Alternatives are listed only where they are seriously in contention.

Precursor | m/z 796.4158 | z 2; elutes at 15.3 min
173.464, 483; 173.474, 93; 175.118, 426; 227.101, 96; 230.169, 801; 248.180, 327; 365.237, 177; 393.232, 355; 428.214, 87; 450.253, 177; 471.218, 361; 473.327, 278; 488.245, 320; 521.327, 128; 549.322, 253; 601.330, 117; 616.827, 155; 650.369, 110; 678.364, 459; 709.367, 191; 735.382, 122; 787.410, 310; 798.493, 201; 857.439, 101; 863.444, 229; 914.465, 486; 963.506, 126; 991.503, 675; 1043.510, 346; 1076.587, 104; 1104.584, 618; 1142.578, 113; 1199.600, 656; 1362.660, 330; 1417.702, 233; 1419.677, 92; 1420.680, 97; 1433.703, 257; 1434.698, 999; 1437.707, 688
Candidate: [TMT6plex]-YGVEGQQLPSER
Certainty: 99%
Competing matches: none in contention
Molecular formula: C66[13C]4H111N18[15N]O23; Explained intensity: 64%; Bond coverage: 9 of 11; Organism: Chaetomium thermophilum; Precursor neutral mass: 1590.817 Da; Residues whose order the peaks leave open: P9-E11
Explained peaks: y1 at 175.12; tag ion at 230.17; a1 at 365.24; b1 at 393.23; b2 at 450.25; y4-NH3 at 471.22; y4 at 488.25; a3 at 521.33; b3 at 549.32; y5 at 601.33; a4 at 650.37; b4 at 678.36; b5 at 735.38; precursor-H2O 2+ at 787.41; y7 at 857.44; b6 at 863.44; y8 at 914.47; a7 at 963.51; b7 at 991.50; y9 at 1043.51; a8 at 1076.59; b8 at 1104.58; y10 at 1142.58; y11 at 1199.60; b11 at 1417.70

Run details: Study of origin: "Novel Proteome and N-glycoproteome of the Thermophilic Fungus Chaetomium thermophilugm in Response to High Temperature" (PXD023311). Sample source (organism): Thermochaetoides thermophila. Experimental condition: strain: CGMCC 3.17990; material: mycelium; medium: CCM medium; time: 3 days growth; temperature: 30, 50 and 55 °C mixed in one TMT set; fraction: 8. enzyme=trypsin. The measurements used Q Exactive Plus as the mass spectrometer and HCD for fragmentation.